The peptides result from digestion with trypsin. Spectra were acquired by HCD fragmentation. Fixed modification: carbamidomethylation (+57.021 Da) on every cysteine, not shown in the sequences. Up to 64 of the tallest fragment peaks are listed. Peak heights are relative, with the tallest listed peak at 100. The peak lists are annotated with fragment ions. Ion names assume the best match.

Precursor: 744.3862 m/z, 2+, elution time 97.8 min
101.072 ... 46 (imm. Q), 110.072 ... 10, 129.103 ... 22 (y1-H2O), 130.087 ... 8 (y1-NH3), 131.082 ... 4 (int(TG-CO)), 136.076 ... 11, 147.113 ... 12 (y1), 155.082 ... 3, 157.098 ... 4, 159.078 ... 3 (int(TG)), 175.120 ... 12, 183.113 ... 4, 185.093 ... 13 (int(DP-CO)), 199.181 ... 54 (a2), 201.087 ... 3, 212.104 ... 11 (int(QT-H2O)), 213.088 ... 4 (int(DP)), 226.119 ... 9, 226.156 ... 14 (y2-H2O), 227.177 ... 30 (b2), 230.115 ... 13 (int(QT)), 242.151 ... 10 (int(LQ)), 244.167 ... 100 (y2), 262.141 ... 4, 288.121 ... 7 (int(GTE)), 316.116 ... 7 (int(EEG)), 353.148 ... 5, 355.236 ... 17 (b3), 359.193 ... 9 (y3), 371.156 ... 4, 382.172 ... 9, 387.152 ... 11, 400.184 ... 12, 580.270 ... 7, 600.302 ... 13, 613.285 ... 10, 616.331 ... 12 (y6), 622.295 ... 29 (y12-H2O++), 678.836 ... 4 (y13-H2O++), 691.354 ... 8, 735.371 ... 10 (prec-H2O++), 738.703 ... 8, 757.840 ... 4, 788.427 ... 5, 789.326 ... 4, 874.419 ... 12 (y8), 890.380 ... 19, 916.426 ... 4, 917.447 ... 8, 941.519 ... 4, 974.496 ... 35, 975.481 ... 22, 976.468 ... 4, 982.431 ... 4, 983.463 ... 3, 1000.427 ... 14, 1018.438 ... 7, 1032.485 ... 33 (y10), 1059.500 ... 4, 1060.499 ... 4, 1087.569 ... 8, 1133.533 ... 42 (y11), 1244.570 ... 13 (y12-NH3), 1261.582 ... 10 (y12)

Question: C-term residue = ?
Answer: That is lysine (K).

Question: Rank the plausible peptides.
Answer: LLQTGTEEGSLDPK
Confidence: almost certain
Also possible: none in contention

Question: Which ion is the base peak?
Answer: The ion y2 accounts for m/z 244.167: the last 2 residues (PK), charge 1+.

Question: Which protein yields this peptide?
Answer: Arf-GAP with Rho-GAP domain, ANK repeat and PH domain-containing protein 3 (ARAP3, Q8WWN8), residues 61 to 74.